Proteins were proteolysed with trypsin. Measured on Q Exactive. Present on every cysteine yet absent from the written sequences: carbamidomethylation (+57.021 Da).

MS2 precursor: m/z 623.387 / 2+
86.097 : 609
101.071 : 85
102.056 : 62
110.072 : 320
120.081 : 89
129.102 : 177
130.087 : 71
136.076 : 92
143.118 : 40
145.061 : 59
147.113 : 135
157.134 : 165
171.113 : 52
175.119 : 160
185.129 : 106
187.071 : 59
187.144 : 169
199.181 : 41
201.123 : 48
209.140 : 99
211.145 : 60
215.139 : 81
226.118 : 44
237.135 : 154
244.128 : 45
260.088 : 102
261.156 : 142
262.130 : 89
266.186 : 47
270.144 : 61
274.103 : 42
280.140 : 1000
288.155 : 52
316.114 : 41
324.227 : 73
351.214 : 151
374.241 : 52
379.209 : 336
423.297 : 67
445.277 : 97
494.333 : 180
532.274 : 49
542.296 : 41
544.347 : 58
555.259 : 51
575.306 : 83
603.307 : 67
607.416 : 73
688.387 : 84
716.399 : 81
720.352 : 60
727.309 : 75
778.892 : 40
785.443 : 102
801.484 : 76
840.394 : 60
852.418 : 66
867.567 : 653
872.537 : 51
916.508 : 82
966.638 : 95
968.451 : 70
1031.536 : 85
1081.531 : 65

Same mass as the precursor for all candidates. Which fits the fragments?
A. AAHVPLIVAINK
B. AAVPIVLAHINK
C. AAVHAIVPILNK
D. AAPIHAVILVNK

AAHVPLIVAINK (A). Tally of matched b and y ions: 10 for A, 4 for B, 6 for C and 2 for D.

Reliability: almost certain, 99%
Matched peaks:
147.11 → y1+ +K
261.16 → y2+ +N
374.24 → y3+ +I
445.28 → y4+ +A
544.35 → y5+ +V
867.57 → y8+ +PLI
966.64 → y9+ +V
280.14 → b3+ +AAH
379.21 → b4+ +V
872.54 → b9+
129.10 → y1-H2O+
130.09 → y1-NH3+
244.13 → y2-NH3+
262.13 → b3-H2O+
351.21 → a4+
143.12 → int. VA-CO
157.13 → int. AI-CO
171.11 → int. VA
185.13 → int. AI
209.14 → int. HV-CO
211.15 → int. PL
237.14 → int. HV
324.23 → int. PLI
423.30 → int. VPLI
494.33 → int. PLIVA
607.42 → int. PLIVAI
86.10 → immonium L/I
110.07 → immonium H